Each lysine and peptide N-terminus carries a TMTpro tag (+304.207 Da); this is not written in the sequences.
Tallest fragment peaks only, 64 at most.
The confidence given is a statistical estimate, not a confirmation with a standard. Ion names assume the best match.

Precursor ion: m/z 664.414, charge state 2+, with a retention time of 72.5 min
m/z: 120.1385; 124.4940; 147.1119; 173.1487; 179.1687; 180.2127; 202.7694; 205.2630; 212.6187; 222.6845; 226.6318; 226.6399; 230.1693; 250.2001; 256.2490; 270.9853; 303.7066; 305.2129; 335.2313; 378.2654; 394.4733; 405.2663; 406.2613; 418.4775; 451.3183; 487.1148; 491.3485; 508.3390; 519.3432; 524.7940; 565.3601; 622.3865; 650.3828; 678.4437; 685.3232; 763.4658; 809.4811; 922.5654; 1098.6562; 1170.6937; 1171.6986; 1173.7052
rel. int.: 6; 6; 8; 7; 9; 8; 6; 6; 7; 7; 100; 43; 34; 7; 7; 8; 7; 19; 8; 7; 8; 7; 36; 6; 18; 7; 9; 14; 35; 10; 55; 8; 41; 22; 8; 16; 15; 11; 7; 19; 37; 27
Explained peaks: 451.3183 [y1]; 508.3390 [y2]; 565.3601 [y3]; 678.4437 [y4]; 809.4811 [y5]; 922.5654 [y6]; 406.2613 [b1]; 519.3432 [b2]; 650.3828 [b3]; 763.4658 [b4]; 378.2654 [a1]; 491.3485 [a2]; 622.3865 [a3]; 305.2129 [whole tag]
Potential peptides:
* TIMIGGK - 0.99
Molecular formula: C47[13C]14H108N10[15N]4O15S
Intensity explained: 42%
Cleavages seen: 6 of 6
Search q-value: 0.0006

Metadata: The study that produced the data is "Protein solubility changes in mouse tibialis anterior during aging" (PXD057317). The sample comes from Mus musculus. Sample details: material: tibialis anterior muscle; fraction: 30. Proteolysis was carried out with trypsin. Which instrument and fragmentation? Orbitrap Exploris 480 and HCD.